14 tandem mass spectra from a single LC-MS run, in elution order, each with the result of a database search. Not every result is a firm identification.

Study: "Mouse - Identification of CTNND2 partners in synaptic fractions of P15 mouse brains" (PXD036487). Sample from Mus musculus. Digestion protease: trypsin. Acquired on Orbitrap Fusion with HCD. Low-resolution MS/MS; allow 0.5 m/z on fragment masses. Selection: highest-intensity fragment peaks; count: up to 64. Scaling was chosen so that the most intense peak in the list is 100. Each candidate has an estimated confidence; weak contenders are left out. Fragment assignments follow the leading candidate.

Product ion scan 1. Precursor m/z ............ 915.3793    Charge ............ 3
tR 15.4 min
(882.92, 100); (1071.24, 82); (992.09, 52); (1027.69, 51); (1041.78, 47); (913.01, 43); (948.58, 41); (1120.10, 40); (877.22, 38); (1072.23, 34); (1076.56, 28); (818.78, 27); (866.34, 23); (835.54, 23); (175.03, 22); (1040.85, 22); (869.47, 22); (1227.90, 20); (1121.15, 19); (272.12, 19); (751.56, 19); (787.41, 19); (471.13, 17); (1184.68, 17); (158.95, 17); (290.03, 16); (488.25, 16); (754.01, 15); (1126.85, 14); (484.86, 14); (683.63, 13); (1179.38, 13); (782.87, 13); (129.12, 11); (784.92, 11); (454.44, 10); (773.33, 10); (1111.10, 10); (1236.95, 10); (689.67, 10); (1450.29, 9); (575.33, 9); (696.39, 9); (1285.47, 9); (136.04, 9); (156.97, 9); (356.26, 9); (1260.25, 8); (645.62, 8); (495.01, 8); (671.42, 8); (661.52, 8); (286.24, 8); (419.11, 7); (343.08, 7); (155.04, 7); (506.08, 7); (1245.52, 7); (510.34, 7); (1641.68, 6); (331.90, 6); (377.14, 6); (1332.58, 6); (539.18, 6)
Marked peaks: 882.92 [precursor-98(3+)], 1071.24 [y22-98(2+) or b22-18(2+)], 992.09 [y20-98(2+)], 1027.69 [y21-98(2+)], 913.01 [y18-98(2+)], 948.58 [y19-98(2+)], 1120.10 [y22(2+)], 1076.56 [y21(2+)], 866.34 [y16-17(2+) or y16-18(2+)], 175.03 [y1 or b2], 1040.85 [y20(2+)], 869.47 [b19-98(2+) or y17-98(2+)], 1227.90 [y24(2+) or b25-18(2+)], 272.12 [y2], 471.13 [y4], 1184.68 [y23(2+)], 290.03 [b3], 488.25 [b5-18], 754.01 [y14-98(2+)], 1179.38 [y24-98(2+)], 1111.10 [y22-18(2+)], 1236.95 [b25(2+) or b26-98(2+)], 1285.47 [y25(2+) or b26(2+)], 156.97 [b2-18 or y1-18], 343.08 [y3], 506.08 [b5], 377.14 [b4]
Suggested sequence: SSDSESASASSSGS[+79.9663]ERDAGPEPDKAPR (0.75); SSDSESASASSS[+79.9663]GSERDAGPEPDKAPR (0.10)
Localization is not certain.
Species: Mus musculus

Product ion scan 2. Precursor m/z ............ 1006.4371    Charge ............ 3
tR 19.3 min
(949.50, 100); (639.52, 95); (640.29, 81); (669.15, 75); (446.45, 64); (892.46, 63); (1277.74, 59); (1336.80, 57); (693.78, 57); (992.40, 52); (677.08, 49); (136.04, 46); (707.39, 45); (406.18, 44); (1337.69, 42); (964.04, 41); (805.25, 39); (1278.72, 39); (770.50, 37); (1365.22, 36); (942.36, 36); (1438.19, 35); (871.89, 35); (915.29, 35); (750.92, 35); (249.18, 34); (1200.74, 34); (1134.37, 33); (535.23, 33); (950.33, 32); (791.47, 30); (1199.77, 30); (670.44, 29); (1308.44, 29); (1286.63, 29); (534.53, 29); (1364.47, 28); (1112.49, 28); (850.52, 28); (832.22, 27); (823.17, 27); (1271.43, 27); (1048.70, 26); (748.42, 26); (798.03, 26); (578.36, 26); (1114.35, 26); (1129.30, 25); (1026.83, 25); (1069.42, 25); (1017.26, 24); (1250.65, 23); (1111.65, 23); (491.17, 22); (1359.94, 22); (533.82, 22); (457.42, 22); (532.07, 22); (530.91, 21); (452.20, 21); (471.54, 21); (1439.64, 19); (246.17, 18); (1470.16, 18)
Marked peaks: 949.50 [y10], 892.46 [y9], 992.40 [b12], 136.04 [Y immonium], 707.39 [b17(2+)], 406.18 [y4], 805.25 [y8], 1438.19 [y32(2+)], 750.92 [b18(2+)], 950.33 [y10 13C], 1199.77 [y12], 1286.63 [y13], 1364.47 [y31(2+)], 1112.49 [y11], 823.17 [b20(2+)], 748.42 [y7], 1129.30 [y25(2+)], 1250.65 [b16], 491.17 [b6], 246.17 [b6(2+)]
Suggested sequence: AAFGGSGGRGSSSGGGYSSGSSSYGSGGR[+0.9840]QSGSR (0.99)
Modifications: citrullination on R29
Backbone bonds with an ion: 17 of 33
Species: Homo sapiens
Residues whose order the peaks leave open: G4-S6, G7-R9, G10-S12, S13-G16, S19-G20, G28-Q30, S31-R34

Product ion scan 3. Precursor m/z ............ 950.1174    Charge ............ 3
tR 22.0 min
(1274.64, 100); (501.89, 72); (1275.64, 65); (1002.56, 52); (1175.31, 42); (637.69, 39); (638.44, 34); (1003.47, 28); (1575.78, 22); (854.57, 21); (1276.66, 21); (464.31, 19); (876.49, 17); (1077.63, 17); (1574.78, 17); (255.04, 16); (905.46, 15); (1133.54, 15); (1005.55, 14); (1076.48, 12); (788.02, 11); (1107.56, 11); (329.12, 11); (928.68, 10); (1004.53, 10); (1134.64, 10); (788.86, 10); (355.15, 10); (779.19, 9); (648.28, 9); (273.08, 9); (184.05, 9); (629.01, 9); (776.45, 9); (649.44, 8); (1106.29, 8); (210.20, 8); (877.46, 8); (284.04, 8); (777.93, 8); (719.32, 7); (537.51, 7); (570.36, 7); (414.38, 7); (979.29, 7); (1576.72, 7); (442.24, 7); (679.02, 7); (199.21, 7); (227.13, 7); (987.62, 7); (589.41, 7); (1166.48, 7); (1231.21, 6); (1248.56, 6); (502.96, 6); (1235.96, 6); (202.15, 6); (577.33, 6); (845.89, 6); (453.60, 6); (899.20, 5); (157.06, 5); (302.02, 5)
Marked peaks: nothing assigned
Suggested sequence: unidentified

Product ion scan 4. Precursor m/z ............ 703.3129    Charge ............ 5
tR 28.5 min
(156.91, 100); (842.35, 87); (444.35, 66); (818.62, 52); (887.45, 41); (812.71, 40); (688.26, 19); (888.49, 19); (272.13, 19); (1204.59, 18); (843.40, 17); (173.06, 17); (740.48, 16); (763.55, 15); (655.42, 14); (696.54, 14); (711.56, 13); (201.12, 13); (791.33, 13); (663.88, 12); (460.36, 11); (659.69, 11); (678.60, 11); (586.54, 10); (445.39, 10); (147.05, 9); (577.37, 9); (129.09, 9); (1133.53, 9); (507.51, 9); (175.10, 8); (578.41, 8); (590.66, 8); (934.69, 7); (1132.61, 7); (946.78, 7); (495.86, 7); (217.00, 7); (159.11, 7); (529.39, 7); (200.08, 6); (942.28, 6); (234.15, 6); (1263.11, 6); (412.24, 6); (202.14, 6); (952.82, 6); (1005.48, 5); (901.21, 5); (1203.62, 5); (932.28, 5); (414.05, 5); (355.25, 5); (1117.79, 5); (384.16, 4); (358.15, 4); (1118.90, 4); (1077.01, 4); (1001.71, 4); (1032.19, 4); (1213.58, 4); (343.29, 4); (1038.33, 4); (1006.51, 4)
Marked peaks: 842.35 [b25(3+)], 444.35 [y8(2+)], 818.62 [b24(3+)], 887.45 [y8], 812.71 [b15(2+)], 888.49 [y8 13C], 147.05 [y1 or a2], 577.37 [b6], 129.09 [y1-18], 175.10 [b2], 159.11 [W immonium], 529.39 [y10(2+)], 234.15 [y2], 952.82 [b18(2+)], 1005.48 [b10-17], 1032.19 [b20(2+)], 1006.51 [b10-17 13C]
Suggested sequence: SSEEGSRSSDDSWGRGSHGTSSSEAVPGQEELSK via the M+3 peak (0.90)
Modifications: none
Backbone bonds with an ion: 9 of 33
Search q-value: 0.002
Species: Mus musculus
Residues whose order the peaks leave open: E3-S6, R7-R15, G16-H18, G19-T20, S21-E24, P27-L32, S33-K34

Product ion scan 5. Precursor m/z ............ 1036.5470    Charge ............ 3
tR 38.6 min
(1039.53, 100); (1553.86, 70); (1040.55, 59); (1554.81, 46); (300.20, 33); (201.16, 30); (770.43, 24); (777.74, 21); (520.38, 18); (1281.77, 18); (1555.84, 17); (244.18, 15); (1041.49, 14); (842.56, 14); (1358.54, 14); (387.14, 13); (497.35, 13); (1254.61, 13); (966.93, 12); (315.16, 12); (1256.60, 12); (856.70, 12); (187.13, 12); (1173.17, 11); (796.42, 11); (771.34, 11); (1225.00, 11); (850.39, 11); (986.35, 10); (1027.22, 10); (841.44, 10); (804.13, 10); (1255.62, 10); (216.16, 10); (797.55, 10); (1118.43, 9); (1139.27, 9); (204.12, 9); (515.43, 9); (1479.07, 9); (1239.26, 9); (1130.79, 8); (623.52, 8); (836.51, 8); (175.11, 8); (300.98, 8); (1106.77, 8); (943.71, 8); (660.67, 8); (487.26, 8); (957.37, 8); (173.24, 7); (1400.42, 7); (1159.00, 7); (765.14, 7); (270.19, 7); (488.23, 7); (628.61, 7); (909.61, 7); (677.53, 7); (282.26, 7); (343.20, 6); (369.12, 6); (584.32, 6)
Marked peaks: 1553.86 [y14-17], 1554.81 [y14-17 13C], 201.16 [b2], 850.39 [y15(2+)], 175.11 [y1], 270.19 [b3-18]
Suggested sequence: SLSGSTNTVSSEGVTKDSIPCLSVKTRPVR via the M+2 peak (0.55)

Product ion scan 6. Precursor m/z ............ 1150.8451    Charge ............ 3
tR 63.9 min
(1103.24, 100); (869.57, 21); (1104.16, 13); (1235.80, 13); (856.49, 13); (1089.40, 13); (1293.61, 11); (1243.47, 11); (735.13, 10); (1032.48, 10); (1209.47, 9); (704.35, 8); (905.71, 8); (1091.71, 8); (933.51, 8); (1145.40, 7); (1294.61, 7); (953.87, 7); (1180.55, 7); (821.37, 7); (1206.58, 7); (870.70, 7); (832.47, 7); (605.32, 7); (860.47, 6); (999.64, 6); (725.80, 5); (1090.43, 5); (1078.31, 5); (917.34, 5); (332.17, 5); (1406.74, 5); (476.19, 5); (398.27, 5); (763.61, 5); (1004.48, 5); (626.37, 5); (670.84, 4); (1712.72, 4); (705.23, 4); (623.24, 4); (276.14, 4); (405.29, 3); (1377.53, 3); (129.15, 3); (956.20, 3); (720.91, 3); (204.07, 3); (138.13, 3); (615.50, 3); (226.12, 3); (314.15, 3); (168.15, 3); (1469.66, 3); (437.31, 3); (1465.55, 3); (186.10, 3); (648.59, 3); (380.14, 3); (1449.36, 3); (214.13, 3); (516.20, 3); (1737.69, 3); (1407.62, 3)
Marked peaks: 1103.24 [y21(2+)], 869.57 [y16(2+)], 856.49 [b18(2+)], 1089.40 [b11], 1293.61 [y12], 1243.47 [b13], 735.13 [b15(2+)], 1032.48 [b10], 1209.47 [y24(2+)], 704.35 [y6], 933.51 [y8], 1294.61 [y12 13C], 1180.55 [y23(2+)], 1206.58 [y11], 832.47 [y7], 605.32 [y5], 1090.43 [b11 13C], 917.34 [b9], 1406.74 [y13], 476.19 [y4], 1004.48 [y9], 626.37 [b6], 670.84 [b14(2+)], 705.23 [y6 13C], 276.14 [y2], 405.29 [y3], 186.10 [a2], 214.13 [b2], 1407.62 [y13 13C]
Suggested sequence: RGPEGEGSM[+15.9949]DGPGPQGDAPSFLSDSATQVEAEEK via the M+2 peak (0.95)
Modifications: oxidation on M9
Backbone bonds with an ion: 20 of 33
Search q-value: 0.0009
Species: Mus musculus
Residues whose order the peaks leave open: R1-G2, P3-E6, G7-M9, P12-G13, G16-A18, P19-F21, D24-S25, E33-K34

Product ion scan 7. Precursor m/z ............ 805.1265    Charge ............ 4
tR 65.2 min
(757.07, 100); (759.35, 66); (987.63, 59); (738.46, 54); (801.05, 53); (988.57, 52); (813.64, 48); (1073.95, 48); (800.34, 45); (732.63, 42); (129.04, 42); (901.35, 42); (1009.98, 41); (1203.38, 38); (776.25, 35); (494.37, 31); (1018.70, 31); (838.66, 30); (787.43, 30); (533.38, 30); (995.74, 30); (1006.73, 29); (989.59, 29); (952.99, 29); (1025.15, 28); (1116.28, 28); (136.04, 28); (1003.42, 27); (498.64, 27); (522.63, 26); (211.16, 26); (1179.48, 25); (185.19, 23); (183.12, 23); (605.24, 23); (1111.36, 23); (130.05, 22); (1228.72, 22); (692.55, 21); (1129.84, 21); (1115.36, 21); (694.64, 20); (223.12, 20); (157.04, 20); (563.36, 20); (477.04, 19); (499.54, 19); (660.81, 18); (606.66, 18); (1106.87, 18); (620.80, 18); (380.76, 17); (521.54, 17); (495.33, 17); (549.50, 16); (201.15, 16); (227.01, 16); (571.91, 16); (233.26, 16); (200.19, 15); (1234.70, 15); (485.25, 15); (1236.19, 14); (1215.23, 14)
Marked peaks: 757.07 [b12(2+)], 987.63 [y9], 813.64 [b13(2+)], 732.63 [y13(2+)], 129.04 [y1-18], 1203.38 [y11], 494.37 [y9(2+)], 533.38 [y5], 136.04 [Y immonium], 1179.48 [y20(2+)], 1111.36 [y19(2+)], 1228.72 [b20(2+)], 692.55 [b11(2+)], 563.36 [b9(2+) or y15-18(3+)], 201.15 [y2-17], 200.19 [y2-18]
Suggested sequence: DRWMNVGHEEEELKPYSEPELDLSDAK via the M+1 peak (0.99)
Modifications: none
Backbone bonds with an ion: 10 of 26
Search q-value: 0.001
Species: Mus musculus
Residues whose order the peaks leave open: D1-G7, P15-Y16, S17-E18, P19-E20, L21-D22, L23-K27

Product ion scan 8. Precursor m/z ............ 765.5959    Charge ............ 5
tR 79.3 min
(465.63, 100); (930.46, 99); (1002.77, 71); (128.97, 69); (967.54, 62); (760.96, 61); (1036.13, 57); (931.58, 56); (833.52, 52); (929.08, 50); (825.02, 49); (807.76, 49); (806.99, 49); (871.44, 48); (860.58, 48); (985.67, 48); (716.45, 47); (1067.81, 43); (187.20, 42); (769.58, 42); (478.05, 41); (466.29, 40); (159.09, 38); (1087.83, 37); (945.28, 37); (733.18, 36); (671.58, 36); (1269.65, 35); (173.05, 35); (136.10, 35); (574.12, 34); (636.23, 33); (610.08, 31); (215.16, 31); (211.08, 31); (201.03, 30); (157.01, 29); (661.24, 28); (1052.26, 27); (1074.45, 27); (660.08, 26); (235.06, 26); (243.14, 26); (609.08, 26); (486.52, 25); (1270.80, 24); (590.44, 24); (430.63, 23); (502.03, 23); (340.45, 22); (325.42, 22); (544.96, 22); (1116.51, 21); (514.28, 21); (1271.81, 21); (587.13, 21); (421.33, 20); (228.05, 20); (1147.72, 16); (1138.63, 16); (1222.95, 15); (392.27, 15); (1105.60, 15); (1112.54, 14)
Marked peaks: 930.46 [y8], 1002.77 [y17(2+)], 967.54 [b17(2+)], 760.96 [b13(2+)], 931.58 [y8 13C], 833.52 [y7], 825.02 [b14(2+)], 806.99 [y14(2+)], 860.58 [b15(2+)], 187.20 [y3(2+)], 1087.83 [y19(2+)], 945.28 [y16(2+)], 1269.65 [y11], 136.10 [Y immonium], 201.03 [a2], 1052.26 [y18(2+)], 243.14 [y2-17], 486.52 [b8(2+)], 1270.80 [y11 13C], 325.42 [y5(2+)], 1116.51 [b9-18], 514.28 [b4], 587.13 [y10(2+)], 1105.60 [b19(2+)]
Suggested sequence: LDREEKAEYTLTAQAVDFETNKPLEPPSEFIIK via the M+2 peak (0.99)
Modifications: none
Backbone bonds with an ion: 14 of 32
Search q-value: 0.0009
Residues whose order the peaks leave open: L1-E4, E5-E8, Y9-A13, F18-E19, T20-K22, L24-E25, P27-S28, E29-F30, I31-K33

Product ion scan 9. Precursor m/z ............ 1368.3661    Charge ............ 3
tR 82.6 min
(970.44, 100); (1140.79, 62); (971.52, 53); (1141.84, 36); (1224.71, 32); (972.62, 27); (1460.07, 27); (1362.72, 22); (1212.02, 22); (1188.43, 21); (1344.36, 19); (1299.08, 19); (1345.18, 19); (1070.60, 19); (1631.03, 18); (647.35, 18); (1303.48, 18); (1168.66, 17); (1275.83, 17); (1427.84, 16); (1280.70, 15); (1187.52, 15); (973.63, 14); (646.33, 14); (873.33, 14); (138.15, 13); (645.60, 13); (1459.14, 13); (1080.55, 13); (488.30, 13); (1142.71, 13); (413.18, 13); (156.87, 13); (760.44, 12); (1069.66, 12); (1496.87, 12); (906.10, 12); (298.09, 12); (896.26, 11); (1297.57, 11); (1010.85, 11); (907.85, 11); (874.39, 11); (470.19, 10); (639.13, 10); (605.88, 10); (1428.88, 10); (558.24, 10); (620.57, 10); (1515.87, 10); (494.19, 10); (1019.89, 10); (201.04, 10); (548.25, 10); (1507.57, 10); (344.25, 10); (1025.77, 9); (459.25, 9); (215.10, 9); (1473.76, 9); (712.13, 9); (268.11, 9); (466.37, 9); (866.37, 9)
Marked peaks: 970.44 [y9], 1140.79 [y11], 971.52 [y9 13C], 1141.84 [y11 13C], 1168.66 [b11-18], 1427.84 [y14], 873.33 [y8 or y17(2+)], 1459.14 [y27(2+)], 1069.66 [y10], 1297.57 [y24(2+)], 1428.88 [y14 13C], 558.24 [y5], 1515.87 [y28(2+)], 201.04 [b2], 344.25 [y6(2+)], 459.25 [y4]
Suggested sequence: VTITLTDVNDNPPKFPQSVYQMSVSEAAVPGEEVGRVK via the M+1 peak (0.80)

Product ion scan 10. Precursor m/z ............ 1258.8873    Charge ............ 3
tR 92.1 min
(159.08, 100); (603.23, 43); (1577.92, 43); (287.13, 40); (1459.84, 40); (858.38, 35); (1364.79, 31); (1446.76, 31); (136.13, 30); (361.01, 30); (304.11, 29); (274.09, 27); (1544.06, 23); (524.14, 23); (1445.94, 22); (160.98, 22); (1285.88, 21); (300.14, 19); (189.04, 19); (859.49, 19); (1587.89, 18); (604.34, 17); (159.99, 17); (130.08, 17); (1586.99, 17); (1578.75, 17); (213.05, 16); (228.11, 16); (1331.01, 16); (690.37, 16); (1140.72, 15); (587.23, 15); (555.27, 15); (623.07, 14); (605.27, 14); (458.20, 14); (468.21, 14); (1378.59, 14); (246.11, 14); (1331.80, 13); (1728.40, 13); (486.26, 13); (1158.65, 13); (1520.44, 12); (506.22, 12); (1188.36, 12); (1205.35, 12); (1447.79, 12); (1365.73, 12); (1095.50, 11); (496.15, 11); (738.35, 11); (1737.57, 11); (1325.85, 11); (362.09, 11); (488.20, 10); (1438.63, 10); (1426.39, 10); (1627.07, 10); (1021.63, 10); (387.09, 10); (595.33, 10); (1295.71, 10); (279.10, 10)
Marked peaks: 159.08 [W immonium], 603.23 [y5], 1577.92 [b28-18(2+)], 287.13 [y2-17], 858.38 [y8], 136.13 [Y immonium], 361.01 [b4], 304.11 [y2], 524.14 [b5], 1445.94 [y25(2+)], 160.98 [a2], 189.04 [b2], 859.49 [y8 13C], 604.34 [y5 13C], 1586.99 [b28(2+)], 228.11 [b3-18], 690.37 [y6], 246.11 [b3], 506.22 [y4], 1188.36 [b11-18], 496.15 [a5], 738.35 [b7 or y13(2+)], 362.09 [b4 13C], 488.20 [y4-18]
Suggested sequence: STGN[+0.9840]YVDFYSAARPYSELNYETSHYPASPDSWV (0.40)

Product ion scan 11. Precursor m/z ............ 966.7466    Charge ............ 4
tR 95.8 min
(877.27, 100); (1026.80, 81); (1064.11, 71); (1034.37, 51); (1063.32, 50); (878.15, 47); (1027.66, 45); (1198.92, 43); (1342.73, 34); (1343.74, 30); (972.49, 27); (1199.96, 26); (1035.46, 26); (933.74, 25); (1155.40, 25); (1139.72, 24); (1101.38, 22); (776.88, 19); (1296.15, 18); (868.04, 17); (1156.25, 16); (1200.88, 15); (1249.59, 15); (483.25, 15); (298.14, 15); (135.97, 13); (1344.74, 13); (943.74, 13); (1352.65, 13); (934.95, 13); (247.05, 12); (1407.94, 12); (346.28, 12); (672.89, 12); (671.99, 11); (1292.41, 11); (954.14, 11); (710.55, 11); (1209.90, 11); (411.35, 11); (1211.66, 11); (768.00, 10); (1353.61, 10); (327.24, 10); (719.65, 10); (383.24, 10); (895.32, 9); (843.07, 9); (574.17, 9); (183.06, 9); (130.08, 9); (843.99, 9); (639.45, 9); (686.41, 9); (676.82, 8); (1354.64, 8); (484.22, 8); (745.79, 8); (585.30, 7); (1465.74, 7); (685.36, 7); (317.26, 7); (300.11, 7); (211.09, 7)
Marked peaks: 877.27 [y16(2+)], 1026.80 [y19(2+)], 1198.92 [y23(2+)], 1342.73 [y12], 1343.74 [y12 13C], 933.74 [y17(2+) or b20(2+)], 1155.40 [y22(2+)], 483.25 [b5], 135.97 [Y immonium], 1352.65 [b14], 671.99 [y12(2+)], 1353.61 [b14 13C], 130.08 [y1-17], 1465.74 [b15], 685.36 [b7], 317.26 [y3], 300.11 [y3-17]
Suggested sequence: SPQGLSDTGYSSDGISGSLGEIPSLIPSDEKDLLKGLK via the M+3 peak (0.90)
Modifications: none
Backbone bonds with an ion: 9 of 37
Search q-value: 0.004
Species: Mus musculus
Residues whose order the peaks leave open: S1-L5, S6-D7, T8-G14, G17-L19, G20-I22, P23-I26, P27-K35, G36-K38

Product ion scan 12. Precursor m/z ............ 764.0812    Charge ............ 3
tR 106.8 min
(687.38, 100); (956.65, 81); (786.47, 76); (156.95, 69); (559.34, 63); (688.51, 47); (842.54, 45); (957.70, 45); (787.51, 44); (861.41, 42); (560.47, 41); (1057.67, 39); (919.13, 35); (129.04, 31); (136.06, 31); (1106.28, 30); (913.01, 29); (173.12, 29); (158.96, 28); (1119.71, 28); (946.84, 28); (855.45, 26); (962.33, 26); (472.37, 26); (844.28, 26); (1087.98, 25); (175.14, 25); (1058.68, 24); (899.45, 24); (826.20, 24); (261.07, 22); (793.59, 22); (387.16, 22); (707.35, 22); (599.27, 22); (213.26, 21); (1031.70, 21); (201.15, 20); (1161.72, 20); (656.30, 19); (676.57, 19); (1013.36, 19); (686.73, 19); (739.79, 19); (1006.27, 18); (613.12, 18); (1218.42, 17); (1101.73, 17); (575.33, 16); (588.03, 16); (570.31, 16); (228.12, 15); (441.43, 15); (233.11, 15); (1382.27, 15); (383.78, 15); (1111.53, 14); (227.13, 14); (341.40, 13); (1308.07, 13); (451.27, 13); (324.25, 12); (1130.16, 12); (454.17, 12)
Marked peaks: 687.38 [y6], 956.65 [y9], 786.47 [y7], 559.34 [y5], 688.51 [y6 13C], 957.70 [y9 13C], 787.51 [y7 13C], 1057.67 [y10], 472.37 [y4], 175.14 [y1], 1058.68 [y10 13C], 261.07 [b2], 201.15 [y3(2+)], 1006.27 [y19-18(2+)], 233.11 [a2]
Suggested sequence: MEAMEKQIASLTGLVQSALLR via the M+1 peak (0.99)
Modifications: none
Backbone bonds with an ion: 9 of 20
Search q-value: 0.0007
Species: Mus musculus
Residues whose order the peaks leave open: M1-E2, A3-L11, G13-L14

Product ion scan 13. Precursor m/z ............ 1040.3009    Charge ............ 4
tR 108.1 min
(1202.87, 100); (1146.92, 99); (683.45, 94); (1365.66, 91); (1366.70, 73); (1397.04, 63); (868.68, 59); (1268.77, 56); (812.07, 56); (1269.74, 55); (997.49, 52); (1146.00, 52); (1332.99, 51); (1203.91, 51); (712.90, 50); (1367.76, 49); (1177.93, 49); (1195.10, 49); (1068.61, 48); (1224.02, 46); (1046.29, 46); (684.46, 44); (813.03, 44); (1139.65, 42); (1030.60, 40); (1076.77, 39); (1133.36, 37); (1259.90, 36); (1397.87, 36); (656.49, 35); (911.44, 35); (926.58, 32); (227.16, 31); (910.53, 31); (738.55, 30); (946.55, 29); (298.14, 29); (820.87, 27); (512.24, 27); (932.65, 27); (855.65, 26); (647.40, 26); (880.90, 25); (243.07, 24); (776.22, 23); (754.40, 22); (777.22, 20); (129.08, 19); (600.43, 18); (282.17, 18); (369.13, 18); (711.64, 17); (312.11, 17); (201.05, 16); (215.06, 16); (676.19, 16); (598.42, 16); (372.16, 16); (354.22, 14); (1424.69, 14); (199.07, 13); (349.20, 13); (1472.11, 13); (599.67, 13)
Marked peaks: 1202.87 [y22(2+)], 683.45 [y13(2+)], 1365.66 [y13], 1366.70 [y13 13C], 1397.04 [b25(2+)], 1268.77 [y12 or b23(2+)], 997.49 [y9], 1146.00 [y21(2+)], 1332.99 [b24(2+)], 712.90 [b13(2+)], 1068.61 [y10], 1046.29 [y19(2+)], 1139.65 [y11], 1030.60 [b9], 656.49 [b12(2+)], 910.53 [y8], 820.87 [b15(2+)], 512.24 [y4], 647.40 [b5], 243.07 [b2], 754.40 [y6], 129.08 [y1-18], 372.16 [b3], 354.22 [b3-18], 349.20 [y3]
Suggested sequence: ELEFQKGPTPAILESLISINNKLQQPEAASGVLEYAMK via the M+1 peak (0.85)
Modifications: none
Backbone bonds with an ion: 19 of 37
Species: Mus musculus
Residues whose order the peaks leave open: E1-L2, F4-Q5, K6-T9, P10-I12, E14-S15, S18-I19, N20-Q24, P26-E27, G31-V32, L33-E34, A36-K38

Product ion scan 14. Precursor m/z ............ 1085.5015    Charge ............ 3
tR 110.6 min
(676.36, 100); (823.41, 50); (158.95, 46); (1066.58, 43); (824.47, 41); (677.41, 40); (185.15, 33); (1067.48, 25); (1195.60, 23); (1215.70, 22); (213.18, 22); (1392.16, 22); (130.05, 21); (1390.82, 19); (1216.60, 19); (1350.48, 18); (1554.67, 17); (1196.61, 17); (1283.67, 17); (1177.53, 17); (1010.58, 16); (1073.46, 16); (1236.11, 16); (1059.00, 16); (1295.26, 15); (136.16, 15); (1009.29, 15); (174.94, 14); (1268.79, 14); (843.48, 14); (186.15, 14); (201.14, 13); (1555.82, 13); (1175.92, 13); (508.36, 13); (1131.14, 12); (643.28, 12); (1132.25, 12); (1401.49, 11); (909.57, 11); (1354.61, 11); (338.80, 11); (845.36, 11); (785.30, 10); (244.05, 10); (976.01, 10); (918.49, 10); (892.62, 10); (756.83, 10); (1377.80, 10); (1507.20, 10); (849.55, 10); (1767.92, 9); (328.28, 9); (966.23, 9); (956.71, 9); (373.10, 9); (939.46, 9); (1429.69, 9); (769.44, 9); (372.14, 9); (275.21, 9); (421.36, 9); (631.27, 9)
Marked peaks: 676.36 [y6], 823.41 [y7], 158.95 [W immonium], 1066.58 [y9], 677.41 [y6 13C], 185.15 [a2], 1067.48 [y9 13C], 1195.60 [y10], 1215.70 [b10], 213.18 [b2], 1554.67 [y13], 1196.61 [y10 13C], 1177.53 [y10-18], 843.48 [b8], 1555.82 [y13 13C], 508.36 [y4], 338.80 [y6(2+)], 328.28 [b3], 966.23 [b16(2+)], 421.36 [y3]
Suggested sequence: VLDASNKDWWWGQ[+0.9840]IDDEEGWFPASFVR (0.45); VLDASNKDWWWGQIDDEEGWFPASFVR via the M+1 peak (0.45)
Either deamidation, or the instrument picked a heavier isotope.
Species: Mus musculus